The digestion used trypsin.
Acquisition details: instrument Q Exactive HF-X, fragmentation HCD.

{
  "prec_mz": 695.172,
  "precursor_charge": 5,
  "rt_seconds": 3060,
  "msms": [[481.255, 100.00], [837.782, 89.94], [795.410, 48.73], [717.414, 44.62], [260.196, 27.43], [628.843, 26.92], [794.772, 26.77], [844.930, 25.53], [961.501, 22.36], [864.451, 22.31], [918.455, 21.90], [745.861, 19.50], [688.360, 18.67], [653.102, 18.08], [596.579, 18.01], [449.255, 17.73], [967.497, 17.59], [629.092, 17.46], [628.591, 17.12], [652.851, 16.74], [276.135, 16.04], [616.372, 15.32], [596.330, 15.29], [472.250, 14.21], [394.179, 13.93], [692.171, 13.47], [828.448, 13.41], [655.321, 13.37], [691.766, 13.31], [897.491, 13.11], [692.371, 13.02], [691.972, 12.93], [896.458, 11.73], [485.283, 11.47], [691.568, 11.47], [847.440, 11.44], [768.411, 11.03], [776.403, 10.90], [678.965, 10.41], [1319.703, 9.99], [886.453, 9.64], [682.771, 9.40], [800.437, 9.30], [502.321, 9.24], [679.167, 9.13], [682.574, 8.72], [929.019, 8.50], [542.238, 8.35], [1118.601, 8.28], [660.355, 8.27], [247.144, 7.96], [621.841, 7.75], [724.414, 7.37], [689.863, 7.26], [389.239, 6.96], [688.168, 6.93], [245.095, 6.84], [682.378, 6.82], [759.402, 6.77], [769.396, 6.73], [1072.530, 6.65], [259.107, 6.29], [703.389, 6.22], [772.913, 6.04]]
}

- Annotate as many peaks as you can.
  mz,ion
245.095,int(PM(+15.99))
259.107,b2-NH3
260.196,y2
276.135,b2
389.239,y3
449.255,y8-CH4SO++
472.250,y8-H2O++
481.255,y8++
502.321,y4
542.238,b4
616.372,y5
655.321,b5
691.568,precursor-H2O^5
691.766,precursor-NH3^5
691.972,precursor-NH3^5 M+1
692.171,precursor-NH3^5 M+2
692.371,precursor-NH3^5 M+3
717.414,y6
759.402,b13++
768.411,b6
794.772,b21+++
837.782,b22+++
864.451,y7
896.458,b7
961.501,y8
967.497,b8
1072.530,y9-H2O

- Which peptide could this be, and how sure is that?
  FQEHIIQAPKPVEAIKRPSPDEPM(+15.99)TNLELK
P(correct): 0.99